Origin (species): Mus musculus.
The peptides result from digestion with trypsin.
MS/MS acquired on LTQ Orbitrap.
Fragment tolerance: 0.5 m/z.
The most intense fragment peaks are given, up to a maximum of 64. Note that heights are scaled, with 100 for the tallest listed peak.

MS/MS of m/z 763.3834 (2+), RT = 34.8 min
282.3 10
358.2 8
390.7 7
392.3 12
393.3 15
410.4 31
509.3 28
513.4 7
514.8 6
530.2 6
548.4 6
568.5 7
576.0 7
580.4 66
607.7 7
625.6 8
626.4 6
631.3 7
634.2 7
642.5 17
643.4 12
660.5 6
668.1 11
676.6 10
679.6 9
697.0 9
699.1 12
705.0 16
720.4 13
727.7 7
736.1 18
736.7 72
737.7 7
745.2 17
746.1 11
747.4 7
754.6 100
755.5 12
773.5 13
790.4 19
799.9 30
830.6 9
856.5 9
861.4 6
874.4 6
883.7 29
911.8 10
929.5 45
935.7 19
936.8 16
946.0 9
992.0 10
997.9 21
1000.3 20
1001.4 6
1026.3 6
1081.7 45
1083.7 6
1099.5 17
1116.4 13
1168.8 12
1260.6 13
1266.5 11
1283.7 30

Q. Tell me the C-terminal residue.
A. Lysine, i.e. K.

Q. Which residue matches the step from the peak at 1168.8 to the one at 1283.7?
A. Here the gap is 114.9, a match for aspartate (D) with its residue mass of 115.0.

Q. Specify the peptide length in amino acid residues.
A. The peptide has 14 residues.

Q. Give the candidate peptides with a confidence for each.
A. IEDGNNFGVAVQEK[Label:13C(6)]
Estimated confidence: 0.99

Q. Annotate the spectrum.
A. y(2) (282.3) | b(3) (358.2) | y(3)-H2O (392.3) | y(3)-NH3 (393.3) | y(3) (410.4) | y(4) (509.3) | y(11)-H2O++ (576.0) | y(5) (580.4) | y(12)++ (642.5) | y(6) (679.6) | y(7) (736.7) | y(7) iso1 (737.7) | parent-H2O++ (754.6) | b(7)-NH3 (773.5) | b(7) (790.4) | y(8) (883.7) | b(9)-NH3 (929.5) | b(11)-NH3 (1099.5) | y(11) (1168.8) | y(12) (1283.7)

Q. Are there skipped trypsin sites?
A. It has none.

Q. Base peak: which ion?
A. Ion: parent-H2O++. m/z: 754.6. Corresponds to the whole peptide after loss of water.

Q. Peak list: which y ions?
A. y2, y3, y4, y5, y6, y7, y8, y11 and y12.